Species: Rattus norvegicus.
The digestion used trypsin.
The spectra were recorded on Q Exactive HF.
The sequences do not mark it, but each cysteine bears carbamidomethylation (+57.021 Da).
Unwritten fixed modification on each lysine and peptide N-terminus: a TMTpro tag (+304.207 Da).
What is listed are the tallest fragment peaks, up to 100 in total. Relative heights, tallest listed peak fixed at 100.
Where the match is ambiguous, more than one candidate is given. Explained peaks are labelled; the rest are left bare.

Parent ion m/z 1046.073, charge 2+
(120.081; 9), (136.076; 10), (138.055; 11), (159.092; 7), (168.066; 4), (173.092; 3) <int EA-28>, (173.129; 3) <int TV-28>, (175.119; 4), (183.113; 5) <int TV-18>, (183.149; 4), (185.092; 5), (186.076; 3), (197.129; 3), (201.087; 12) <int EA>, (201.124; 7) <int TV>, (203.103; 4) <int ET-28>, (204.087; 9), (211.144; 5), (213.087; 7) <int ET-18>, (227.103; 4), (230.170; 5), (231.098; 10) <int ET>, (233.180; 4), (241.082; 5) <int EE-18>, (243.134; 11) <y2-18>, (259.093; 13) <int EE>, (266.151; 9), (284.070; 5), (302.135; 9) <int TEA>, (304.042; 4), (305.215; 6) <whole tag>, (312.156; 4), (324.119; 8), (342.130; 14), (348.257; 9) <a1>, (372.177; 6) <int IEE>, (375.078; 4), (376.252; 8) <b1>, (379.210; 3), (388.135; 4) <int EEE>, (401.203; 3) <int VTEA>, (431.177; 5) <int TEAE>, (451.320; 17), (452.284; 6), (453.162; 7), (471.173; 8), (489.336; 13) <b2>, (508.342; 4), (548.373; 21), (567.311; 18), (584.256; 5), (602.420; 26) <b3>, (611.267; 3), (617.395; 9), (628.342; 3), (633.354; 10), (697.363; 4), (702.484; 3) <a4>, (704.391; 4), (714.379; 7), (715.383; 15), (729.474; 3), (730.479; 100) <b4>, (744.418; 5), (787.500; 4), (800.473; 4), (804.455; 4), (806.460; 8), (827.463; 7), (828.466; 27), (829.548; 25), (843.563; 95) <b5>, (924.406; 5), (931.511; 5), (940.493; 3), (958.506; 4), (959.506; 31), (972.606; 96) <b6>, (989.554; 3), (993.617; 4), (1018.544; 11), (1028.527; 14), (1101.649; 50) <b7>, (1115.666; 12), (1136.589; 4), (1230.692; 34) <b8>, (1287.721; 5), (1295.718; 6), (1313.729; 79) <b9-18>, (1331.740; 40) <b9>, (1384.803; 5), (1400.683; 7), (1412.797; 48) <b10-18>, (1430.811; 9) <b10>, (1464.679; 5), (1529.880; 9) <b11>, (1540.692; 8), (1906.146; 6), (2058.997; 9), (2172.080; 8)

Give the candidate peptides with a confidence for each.
1) ALLQIEEETVVTEAEL - 0.99

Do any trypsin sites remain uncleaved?
There are none.

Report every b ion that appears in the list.
b1, b2, b3, b4, b5, b6, b7, b8, b9, b10 and b11.

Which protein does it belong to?
LIM domain 7 (Lmo7, A0ABK0LVK8), residues 1701 to 1716.

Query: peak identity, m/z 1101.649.
Ion b7 is the peak at m/z 1101.649: the first 7 residues (ALLQIEE), charge 1+.